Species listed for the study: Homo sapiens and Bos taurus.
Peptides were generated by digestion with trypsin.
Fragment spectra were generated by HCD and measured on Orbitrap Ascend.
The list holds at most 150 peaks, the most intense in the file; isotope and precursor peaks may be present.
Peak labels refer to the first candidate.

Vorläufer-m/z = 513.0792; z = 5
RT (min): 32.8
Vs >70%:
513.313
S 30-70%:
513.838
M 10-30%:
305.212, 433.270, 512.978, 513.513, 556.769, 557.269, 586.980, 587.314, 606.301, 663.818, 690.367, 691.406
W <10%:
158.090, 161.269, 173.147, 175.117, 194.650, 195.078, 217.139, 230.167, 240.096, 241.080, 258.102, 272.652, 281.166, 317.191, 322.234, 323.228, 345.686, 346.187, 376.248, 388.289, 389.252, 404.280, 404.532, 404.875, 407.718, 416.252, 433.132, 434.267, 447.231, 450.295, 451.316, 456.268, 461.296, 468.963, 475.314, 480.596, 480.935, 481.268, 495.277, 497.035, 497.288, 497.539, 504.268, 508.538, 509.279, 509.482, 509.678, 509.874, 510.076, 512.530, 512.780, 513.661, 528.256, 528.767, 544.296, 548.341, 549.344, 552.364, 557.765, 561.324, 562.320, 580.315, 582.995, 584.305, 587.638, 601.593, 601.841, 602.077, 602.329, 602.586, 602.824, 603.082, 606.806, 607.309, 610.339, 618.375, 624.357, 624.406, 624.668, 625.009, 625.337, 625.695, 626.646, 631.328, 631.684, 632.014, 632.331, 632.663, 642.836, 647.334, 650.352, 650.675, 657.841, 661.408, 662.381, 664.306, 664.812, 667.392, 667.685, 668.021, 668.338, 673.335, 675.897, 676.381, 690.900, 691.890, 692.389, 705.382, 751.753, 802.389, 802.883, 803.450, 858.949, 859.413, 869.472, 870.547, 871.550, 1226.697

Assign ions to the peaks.
- 175.117: y1 +R
- 317.191: y3 +AA
- 647.334: y6 +QMA
- 528.256: y9(2+) +HRD
- 556.769: y10(2+) +G
- 606.301: y11(2+) +V
- 404.532: y11(3+)
- 663.818: y12(2+) +D
- 586.980: y13(3+) +K(+304.21)
- 624.668: y14(3+) +L
- 667.685: y15(3+) +E
- 433.270: b1 +(+304.21)-Q
- 561.324: b2 +Q
- 690.367: b3 +E
- 803.450: b4 +L
- 618.375: b5(2+) +K(+304.21)
- 675.897: b6(2+) +D
- 158.090: y1-NH3
- 544.296: b2-NH3
- 673.335: b3-NH3
- 667.392: b6-NH3(2+)
- 662.381: a3
- 509.482: precursor-H2O(5+)
- 509.678: precursor-NH3(5+)
- 305.212: tag ion
- 509.874: precursor-NH3(5+) iso1
- 510.076: precursor-NH3(5+) iso2
- 557.269: y10(2+) iso1
- 557.765: y10(2+) iso2
- 587.314: y13(3+) iso1
- 606.806: y11(2+) iso1
- 607.309: y11(2+) iso2
- 668.021: y15(3+) iso1

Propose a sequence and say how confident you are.
(+304.21)-QQELK(+304.21)DVGHRDQMAAAR (secure, 99%)

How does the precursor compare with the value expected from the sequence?
Theoretical m/z = 513.0831, thus error = -7.5 ppm.